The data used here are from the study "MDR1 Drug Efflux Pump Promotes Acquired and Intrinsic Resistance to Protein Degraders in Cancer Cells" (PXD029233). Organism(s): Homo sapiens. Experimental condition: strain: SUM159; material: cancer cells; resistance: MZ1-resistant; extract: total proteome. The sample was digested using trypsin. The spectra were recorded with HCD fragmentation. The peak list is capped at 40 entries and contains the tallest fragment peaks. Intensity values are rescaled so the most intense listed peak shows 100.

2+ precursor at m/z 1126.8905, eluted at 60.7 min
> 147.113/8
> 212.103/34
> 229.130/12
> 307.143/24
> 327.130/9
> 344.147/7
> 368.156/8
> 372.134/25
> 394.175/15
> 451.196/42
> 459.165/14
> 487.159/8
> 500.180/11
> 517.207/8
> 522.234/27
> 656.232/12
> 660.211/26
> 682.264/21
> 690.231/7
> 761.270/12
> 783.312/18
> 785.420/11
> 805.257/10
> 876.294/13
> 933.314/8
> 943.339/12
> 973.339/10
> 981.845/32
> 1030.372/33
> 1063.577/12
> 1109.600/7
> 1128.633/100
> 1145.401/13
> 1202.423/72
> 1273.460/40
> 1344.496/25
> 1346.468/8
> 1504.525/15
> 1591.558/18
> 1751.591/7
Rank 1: (+42.01)-MDPNC(+57.02)SC(+57.02)ATGGSC(+57.02)TC(+57.02)TGSC(+57.02)K
Conf.: highly likely
Mods: acetylation on the N-terminus, carbamidomethylation on C5, carbamidomethylation on C7, carbamidomethylation on C13, carbamidomethylation on C15 and carbamidomethylation on C19
Formula: C81H133N27O36S6
Intensity explained: 16%
Bonds covered: 6 of 19
Protein match: Metallothionein-1A (MT1A, P04731)
Taxon: Homo sapiens
Assignments:
147.113: y1
307.143: y2
394.175: y3
451.196: y4
500.180: b4
660.211: b5